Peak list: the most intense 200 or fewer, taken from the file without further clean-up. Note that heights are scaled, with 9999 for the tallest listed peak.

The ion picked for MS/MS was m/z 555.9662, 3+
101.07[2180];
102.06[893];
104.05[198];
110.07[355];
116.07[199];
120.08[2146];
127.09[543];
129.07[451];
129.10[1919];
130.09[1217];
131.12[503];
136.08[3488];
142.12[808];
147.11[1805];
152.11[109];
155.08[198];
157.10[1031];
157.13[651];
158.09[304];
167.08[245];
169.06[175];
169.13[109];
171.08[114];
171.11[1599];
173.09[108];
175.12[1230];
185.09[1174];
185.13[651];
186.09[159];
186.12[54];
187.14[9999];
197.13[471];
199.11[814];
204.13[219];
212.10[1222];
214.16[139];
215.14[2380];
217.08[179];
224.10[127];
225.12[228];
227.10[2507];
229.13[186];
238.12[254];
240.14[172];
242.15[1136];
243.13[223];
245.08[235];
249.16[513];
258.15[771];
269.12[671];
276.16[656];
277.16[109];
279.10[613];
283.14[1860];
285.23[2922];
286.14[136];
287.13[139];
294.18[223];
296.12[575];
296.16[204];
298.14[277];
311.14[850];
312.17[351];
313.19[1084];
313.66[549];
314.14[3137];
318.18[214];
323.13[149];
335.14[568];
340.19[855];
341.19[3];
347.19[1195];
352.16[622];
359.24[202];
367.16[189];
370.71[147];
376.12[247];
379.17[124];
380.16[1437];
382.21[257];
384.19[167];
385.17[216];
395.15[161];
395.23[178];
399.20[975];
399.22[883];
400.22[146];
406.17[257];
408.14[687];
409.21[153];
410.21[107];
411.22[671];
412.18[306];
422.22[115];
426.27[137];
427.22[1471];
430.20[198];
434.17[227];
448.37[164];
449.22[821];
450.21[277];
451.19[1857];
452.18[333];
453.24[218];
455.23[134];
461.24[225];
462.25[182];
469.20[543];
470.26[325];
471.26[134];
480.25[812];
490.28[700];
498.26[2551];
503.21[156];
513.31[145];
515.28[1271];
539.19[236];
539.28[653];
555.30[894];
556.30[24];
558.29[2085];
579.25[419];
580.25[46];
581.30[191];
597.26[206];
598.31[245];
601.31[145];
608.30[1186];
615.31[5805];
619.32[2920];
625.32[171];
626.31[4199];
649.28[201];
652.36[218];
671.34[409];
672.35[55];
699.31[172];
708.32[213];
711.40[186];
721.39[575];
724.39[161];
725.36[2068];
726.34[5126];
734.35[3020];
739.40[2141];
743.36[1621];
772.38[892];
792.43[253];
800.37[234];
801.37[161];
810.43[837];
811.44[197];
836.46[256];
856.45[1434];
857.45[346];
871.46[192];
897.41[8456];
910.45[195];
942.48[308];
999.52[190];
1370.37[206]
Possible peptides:
1) SPEIAQLAIQGPNAEK, almost certain
Modifications: none; Elemental formula: C72H120N20O25; Calculated monoisotopic mass: 1664.8733 Da; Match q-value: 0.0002; Source protein: aminomethyltransferase (gcvT, S5ZVJ4); Protein positions: 137-152; Residues the ladder does not order: S1-P2
Peak identities:
mz,ion
147.11,y1
276.16,y2
347.19,y3
461.24,y4
558.29,y5
615.31,y6
743.36,y7
856.45,y8
185.09,b2
314.14,b3
427.22,b4
498.26,b5
626.31,b6
739.40,b7
129.10,y1-H2O
130.09,y1-NH3
258.15,y2-H2O
725.36,y7-H2O
726.34,y7-NH3
167.08,b2-H2O
296.12,b3-H2O
409.21,b4-H2O
480.25,b5-H2O
608.30,b6-H2O
721.39,b7-H2O
792.43,b8-H2O
157.10,a2
286.14,a3
399.22,a4
470.26,a5
711.40,a7
269.12,int GPN
283.14,int QGP
313.19,int IAQ
411.22,int PEIA
412.18,int PNAE
426.27,int IAQL
539.28,int PEIAQ
652.36,int PEIAQL
102.06,E immonium
400.22,a4 M+1
Likely also present: TLYDEMIAR/2 at m/z 556.28, with y1 175.12, b2 215.14, y3 359.24, y4 490.28, y5 619.32, y6 734.35, y7 897.41

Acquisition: Recorded for this sample: organism: Treponema pedis; material: cell pellet. Enzymatic digestion was performed using trypsin. Spectra from Q Exactive.